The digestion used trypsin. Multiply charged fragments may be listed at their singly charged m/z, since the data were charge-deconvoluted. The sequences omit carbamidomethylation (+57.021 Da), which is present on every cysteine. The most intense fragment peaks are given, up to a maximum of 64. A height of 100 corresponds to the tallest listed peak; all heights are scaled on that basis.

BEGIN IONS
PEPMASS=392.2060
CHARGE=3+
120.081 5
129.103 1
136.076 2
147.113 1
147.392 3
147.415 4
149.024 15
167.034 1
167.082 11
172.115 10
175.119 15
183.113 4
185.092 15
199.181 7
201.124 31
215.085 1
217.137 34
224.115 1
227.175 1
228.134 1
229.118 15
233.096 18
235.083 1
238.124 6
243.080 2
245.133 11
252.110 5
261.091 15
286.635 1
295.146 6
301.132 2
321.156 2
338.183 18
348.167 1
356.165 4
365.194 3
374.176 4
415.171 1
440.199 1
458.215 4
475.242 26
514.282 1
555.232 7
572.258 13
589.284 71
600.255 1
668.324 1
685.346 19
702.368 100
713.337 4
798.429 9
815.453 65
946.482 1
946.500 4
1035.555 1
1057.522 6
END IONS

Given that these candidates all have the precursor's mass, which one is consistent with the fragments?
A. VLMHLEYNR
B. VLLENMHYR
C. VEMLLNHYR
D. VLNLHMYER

C, VEMLLNHYR. Matched b and y fragment ions: 1 for A, 4 for B, 10 for C and 1 for D.

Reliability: almost certain, 99%
Peak assignments: imm Y 136.076, y1 175.119, int(LL-CO) 199.181, a2 201.124, int(ML-CO) 217.137, int(NH-CO) 224.115, int(LL) 227.175, int(LN) 228.134, b2 229.118, int(EM-CO) 233.096, y3²⁺ 238.124, int(EM-H2O) 243.080, int(ML) 245.133, int(NH) 252.110, int(EM) 261.091, y4-NH3²⁺ 286.635, y4²⁺ 295.146, int(HY) 301.132, y2-NH3 321.156, y2 338.183, int(EML-H2O) 356.165, int(LNH) 365.194, int(EML) 374.176, int(NHY) 415.171, y3-NH3 458.215, y3 475.242, y4-NH3 572.258, y4 589.284, y5-NH3 685.346, y5 702.368, y6-NH3 798.429, y6 815.453, y7 946.500, y8-H2O 1057.522